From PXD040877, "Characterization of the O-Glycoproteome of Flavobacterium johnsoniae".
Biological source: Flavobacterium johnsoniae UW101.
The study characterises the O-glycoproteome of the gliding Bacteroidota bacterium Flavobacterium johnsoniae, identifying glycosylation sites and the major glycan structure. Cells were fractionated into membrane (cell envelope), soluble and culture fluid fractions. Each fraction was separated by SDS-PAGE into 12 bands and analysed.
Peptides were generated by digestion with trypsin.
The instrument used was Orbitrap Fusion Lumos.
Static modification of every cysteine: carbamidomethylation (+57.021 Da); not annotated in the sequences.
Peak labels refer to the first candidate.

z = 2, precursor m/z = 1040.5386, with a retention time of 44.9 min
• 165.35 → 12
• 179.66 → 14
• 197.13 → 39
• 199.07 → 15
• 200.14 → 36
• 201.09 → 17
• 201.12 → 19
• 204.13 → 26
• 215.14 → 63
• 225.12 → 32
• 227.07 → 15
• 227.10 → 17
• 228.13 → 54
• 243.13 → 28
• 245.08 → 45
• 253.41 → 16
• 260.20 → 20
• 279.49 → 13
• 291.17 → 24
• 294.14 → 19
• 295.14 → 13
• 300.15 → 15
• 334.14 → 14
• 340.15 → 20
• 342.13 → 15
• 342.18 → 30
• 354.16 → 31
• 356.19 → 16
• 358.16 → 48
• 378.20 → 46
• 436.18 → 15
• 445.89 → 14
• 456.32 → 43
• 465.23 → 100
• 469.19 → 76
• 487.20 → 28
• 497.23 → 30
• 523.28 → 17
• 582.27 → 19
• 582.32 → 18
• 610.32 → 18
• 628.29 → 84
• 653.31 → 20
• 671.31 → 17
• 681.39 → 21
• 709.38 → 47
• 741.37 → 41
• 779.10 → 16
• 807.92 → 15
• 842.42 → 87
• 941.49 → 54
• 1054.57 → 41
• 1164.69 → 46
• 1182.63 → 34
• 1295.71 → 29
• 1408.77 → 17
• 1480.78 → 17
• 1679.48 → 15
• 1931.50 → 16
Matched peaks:
- 200.14: int(NL-CO)
- 201.12: int(VT)
- 204.13: y2
- 215.14: a2
- 225.12: b2-H2O
- 227.07: int(ED-H2O)
- 228.13: int(NL)
- 243.13: b2
- 245.08: int(ED)
- 291.17: y3
- 300.15: int(DLA)
- 340.15: int(LED-H2O)
- 354.16: b3-H2O
- 356.19: int(NLQ)
- 358.16: int(LED)
- 378.20: y4
- 465.23: y5
- 469.19: b4-H2O
- 487.20: b4
- 582.27: b5-H2O
- 628.29: y6
- 653.31: b6-H2O
- 671.31: b6
- 741.37: y7
- 842.42: y8
- 941.49: y9
- 1054.57: y10
- 1182.63: y11
- 1295.71: y12
- 1480.78: y14
Putative IDs:
1. ELEDLANLQLVTLYSSSGK (prob. 99%)
Theoretical neutral mass: 2079.0736 Da | Explained intensity: 66% | Bond coverage: 15 of 18 | Protein: DUF6377 domain-containing protein (Fjoh_3390, A5FEH1) | Location: 110-128 | Protein's organism: Flavobacterium johnsoniae | Observed mass: 2079.063 Da